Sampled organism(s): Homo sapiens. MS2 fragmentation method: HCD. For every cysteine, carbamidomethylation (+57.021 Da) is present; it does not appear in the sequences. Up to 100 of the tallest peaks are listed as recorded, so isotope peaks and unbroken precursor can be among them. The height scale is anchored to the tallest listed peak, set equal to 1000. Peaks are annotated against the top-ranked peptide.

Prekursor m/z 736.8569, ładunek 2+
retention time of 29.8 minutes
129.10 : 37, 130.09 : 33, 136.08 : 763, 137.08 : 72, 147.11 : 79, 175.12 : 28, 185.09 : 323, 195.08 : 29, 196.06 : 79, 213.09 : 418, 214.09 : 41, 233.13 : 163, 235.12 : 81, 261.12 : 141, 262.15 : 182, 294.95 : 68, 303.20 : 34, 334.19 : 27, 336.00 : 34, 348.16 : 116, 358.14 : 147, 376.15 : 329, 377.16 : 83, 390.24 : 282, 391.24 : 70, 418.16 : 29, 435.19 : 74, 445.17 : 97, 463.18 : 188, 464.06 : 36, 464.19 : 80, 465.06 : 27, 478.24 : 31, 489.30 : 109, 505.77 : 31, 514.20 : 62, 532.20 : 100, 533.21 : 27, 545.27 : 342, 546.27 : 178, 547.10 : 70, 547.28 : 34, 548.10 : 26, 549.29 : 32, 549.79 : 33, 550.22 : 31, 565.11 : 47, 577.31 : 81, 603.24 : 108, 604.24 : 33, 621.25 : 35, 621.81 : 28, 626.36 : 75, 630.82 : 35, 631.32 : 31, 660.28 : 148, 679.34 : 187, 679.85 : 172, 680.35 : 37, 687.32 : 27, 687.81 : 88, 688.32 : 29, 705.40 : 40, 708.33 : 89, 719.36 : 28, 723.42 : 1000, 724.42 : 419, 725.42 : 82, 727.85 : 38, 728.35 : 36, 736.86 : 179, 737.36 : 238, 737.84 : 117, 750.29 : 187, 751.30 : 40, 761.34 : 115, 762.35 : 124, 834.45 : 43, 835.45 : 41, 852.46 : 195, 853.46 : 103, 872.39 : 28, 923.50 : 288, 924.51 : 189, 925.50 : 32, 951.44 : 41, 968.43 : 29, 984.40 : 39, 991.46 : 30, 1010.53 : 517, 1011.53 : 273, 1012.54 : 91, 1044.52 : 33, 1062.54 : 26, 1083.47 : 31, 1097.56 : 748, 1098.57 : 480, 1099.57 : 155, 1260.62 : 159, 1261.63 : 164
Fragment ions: 129.10: y1-H2O | 130.09: y1-NH3 | 136.08: Y immonium | 137.08: Y immonium 13C | 147.11: y1 | 185.09: a2 | 195.08: b2-H2O | 213.09: b2 | 214.09: b2 13C | 233.13: internal-PY-CO | 235.12: internal-PH | 261.12: internal-PY | 303.20: y3 | 334.19: internal-PHV | 348.16: a3 | 358.14: b3-H2O | 376.15: b3 | 377.16: b3 13C | 390.24: y4 | 391.24: y4 13C | 435.19: a4 | 445.17: b4-H2O | 463.18: b4 | 464.19: b4 13C | 478.24: internal-PHVSG | 489.30: y5 | 505.77: y10++ | 532.20: b5-H2O | 533.21: b5-H2O 13C | 550.22: b5 | 577.31: internal-PHVSGV | 603.24: b6-H2O | 604.24: b6-H2O 13C | 621.25: b6 | 621.81: y12-H2O++ | 626.36: y6 | 630.82: y12++ | 631.32: y12++ 13C | 679.34: y13++ | 679.85: y13++ 13C | 680.35: y13++ 13C2 | 705.40: y7-H2O | 723.42: y7 | 724.42: y7 13C | 727.85: precursor-H2O++ | 728.35: precursor-H2O++ 13C | 736.86: precursor++ | 737.36: precursor++ 13C | 750.29: b7 | 751.30: b7 13C | 834.45: y8-H2O | 852.46: y8 | 853.46: y8 13C | 923.50: y9 | 984.40: b9 | 1010.53: y10 | 1011.53: y10 13C | 1012.54: y10 13C2 | 1083.47: b10 | 1097.56: y11 | 1098.57: y11 13C | 1099.57: y11 13C2 | 1260.62: y12 | 1261.63: y12 13C
Top hit: DPYSSAEPHVSGVK
Confidence in the match: high
Modifications: none
Elemental formula: C64H97N17O23
Monoisotopic mass: 1471.6943 Da
Mass error: +3.3 ppm
Explained intensity: 80%
Cleavages seen: 12 of 13
Protein match: Transcription intermediary factor 1-beta (TRIM28, Q13263)
Protein positions: 456-469
Residues whose order the peaks leave open: G12-V13